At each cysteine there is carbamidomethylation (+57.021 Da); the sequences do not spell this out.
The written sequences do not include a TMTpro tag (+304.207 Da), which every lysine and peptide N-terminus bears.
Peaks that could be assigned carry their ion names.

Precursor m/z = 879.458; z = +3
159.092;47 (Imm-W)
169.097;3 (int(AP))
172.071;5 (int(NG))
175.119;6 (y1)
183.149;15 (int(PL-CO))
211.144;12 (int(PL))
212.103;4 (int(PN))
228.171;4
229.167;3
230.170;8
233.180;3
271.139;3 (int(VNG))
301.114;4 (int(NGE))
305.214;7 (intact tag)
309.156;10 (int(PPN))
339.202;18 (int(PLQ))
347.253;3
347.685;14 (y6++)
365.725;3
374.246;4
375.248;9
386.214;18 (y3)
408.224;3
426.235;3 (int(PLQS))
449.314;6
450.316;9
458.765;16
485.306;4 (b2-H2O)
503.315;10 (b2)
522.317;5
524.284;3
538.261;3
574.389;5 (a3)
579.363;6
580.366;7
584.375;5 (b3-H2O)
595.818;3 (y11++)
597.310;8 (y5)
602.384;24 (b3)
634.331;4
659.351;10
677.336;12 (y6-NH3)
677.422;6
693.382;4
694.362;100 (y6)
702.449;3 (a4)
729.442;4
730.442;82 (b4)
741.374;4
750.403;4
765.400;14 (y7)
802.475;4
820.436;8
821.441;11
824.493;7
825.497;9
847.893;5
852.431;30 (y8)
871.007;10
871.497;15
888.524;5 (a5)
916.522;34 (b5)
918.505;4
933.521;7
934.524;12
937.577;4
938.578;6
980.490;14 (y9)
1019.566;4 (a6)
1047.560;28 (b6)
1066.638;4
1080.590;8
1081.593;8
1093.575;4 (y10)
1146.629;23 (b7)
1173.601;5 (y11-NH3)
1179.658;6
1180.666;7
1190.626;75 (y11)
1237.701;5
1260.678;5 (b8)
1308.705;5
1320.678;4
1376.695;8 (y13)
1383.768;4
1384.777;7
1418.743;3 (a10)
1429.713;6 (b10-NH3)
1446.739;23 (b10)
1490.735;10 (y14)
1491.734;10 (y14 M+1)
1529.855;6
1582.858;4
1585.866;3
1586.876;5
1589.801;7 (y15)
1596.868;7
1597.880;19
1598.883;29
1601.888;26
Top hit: PTVQWMVNGEPLQSAPPNPNR (0.99)
Calculated mass: 2635.3501 Da | Share of listed intensity explained: 65% | Bonds covered: 16 of 20 | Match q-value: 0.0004 | Species: Mus musculus | Residues whose order the peaks leave open: P1-T2, G9-E10, P17-N18, P19-N20

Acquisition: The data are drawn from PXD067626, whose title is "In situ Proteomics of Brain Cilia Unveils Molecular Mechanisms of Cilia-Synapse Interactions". The analysed material came from Mus musculus. Experimental condition: extract: streptavidin-enriched biotinylated proteins; fraction: fraction 9. The digestion used trypsin. Fragmentation: HCD.